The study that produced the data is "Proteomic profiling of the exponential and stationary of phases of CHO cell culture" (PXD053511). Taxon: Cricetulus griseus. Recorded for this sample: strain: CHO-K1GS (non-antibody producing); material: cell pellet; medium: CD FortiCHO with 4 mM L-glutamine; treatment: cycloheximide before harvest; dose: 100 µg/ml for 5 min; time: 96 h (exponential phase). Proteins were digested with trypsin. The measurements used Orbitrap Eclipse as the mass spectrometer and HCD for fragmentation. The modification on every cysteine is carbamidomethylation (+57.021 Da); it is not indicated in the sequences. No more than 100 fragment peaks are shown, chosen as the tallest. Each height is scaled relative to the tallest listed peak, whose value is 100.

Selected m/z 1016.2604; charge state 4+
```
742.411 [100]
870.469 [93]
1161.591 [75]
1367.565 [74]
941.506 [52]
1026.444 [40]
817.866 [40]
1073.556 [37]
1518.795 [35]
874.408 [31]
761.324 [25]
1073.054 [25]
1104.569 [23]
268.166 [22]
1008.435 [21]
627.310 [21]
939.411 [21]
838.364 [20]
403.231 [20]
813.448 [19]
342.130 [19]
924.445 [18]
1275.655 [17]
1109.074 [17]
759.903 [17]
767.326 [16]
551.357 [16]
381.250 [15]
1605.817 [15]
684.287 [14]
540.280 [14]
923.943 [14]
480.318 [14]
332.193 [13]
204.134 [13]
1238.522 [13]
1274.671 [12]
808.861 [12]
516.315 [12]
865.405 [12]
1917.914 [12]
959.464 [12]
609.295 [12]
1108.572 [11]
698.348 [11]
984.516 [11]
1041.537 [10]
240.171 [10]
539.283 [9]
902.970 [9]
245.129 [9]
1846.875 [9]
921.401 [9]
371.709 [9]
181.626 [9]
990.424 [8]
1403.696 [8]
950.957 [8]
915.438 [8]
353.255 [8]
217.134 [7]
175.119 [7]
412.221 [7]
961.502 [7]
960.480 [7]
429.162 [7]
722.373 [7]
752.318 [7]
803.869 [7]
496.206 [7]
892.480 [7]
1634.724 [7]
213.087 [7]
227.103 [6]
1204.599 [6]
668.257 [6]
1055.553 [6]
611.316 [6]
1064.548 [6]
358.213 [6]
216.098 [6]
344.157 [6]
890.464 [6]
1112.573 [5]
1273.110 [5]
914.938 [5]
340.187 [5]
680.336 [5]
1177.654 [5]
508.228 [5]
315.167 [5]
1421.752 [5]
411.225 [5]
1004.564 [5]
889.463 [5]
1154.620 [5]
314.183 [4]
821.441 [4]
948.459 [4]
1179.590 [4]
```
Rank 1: NAQGHCVATSPDEPGLLVAPVSQQSPFLGYAGAPELAQGK - near certain, 99%
Mods: only the fixed ones; Monoisotopic mass: 4060.9953 Da; Cleavages seen: 27 of 39; Measured neutral mass: 4061.012 Da; Order taken from the database: N1-H5, P11-D12, P14-G15, P20-Q24, P34-E35, G39-K40
Assignments:
ion	m/z
y7	742.411
y9	870.469
y12	1161.591
b13	1367.565
y10	941.506
b10	1026.444
b16^2+	817.866
y21^2+ M+1	1073.556
y15	1518.795
b17^2+	874.408
b15^2+	761.324
y21^2+	1073.054
y11	1104.569
int PGL	268.166
b10-H2O	1008.435
int PVSQQS	627.310
b9	939.411
b8	838.364
y4	403.231
y8	813.448
int PDE	342.130
b18^2+ M+1	924.445
y22^2+ M+1	1109.074
y15^2+	759.903
b7	767.326
int PGLLVA	551.357
int PGLL	381.250
y16	1605.817
b13^2+	684.287
int PVSQQ	540.280
b18^2+	923.943
int PGLLV	480.318
y3	332.193
y2	204.134
b12	1238.522
y13	1274.671
b16-H2O^2+	808.861
y5	516.315
b17-H2O^2+	865.405
b19	1917.914
b19^2+	959.464
y22^2+	1108.572
int PELAQ	539.283
int PF	245.129
b18	1846.875
b9-H2O	921.401
y7^2+	371.709
b19-NH3^2+	950.957
b18-NH3^2+	915.438
int PF-CO	217.134
int PVSQ	412.221
int SPDE	429.162
b15-H2O^2+	752.318
int PDEPG	496.206
b16	1634.724
int PD	213.087
int EP	227.103
b6	668.257
y21-NH3^2+	1064.548
int PFL	358.213
int SQ	216.098
int SQQ	344.157
b18-H2O^2+	914.938
int PEL	340.187
b5	508.228
y3-NH3	315.167
y14	1421.752
int APEL	411.225
y3-H2O	314.183